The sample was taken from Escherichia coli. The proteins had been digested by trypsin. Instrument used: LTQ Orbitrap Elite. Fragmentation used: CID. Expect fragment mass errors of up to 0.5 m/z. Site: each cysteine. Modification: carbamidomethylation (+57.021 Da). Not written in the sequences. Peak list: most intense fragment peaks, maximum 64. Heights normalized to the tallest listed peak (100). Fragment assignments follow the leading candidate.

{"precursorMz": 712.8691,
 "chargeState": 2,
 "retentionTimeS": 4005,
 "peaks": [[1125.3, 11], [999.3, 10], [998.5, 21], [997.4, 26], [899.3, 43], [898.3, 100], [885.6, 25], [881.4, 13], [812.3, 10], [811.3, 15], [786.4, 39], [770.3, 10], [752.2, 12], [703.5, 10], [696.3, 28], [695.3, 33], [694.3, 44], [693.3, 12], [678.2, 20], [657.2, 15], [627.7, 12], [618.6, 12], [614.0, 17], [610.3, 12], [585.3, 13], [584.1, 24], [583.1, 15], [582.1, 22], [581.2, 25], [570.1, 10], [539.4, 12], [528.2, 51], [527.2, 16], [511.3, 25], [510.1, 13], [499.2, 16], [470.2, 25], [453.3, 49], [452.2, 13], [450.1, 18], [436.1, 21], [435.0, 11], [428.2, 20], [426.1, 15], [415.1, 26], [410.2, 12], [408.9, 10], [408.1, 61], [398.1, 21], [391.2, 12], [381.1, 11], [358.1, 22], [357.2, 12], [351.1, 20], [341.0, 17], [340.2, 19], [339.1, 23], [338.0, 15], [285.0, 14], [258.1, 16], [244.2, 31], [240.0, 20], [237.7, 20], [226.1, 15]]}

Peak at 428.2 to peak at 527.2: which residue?
Gap of 99.0 observed, consistent with residue mass 99.1 for valine (V).

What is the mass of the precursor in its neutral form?
1423.724 Da, calculated as (m/z − 1.00728) × 2.

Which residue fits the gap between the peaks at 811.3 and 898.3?
Observed difference: 87.0. Matching residue: serine (S). Residue mass: 87.0.

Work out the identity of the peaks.
b4-H2O: 410.2
b4: 428.2
y3: 450.1
a5 or y8++: 499.2
b5-NH3: 510.1
b5: 527.2
y4: 581.2
b6: 614.0
y5-NH3: 693.3
y6: 811.3
y7: 898.3
y7 iso1: 899.3
y8: 997.4
y8 iso1: 998.5

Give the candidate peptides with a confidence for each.
1) AVEQVSTEMFRK (confidence 99%)

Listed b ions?
b4, b5 and b6.

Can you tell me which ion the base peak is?
The peak at m/z 898.3 comes from y7, that is, the last 7 residues (STEMFRK), charge 1+.

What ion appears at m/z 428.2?
Peak m/z 428.2 -> b4: the first 4 residues (AVEQ), charge 1+.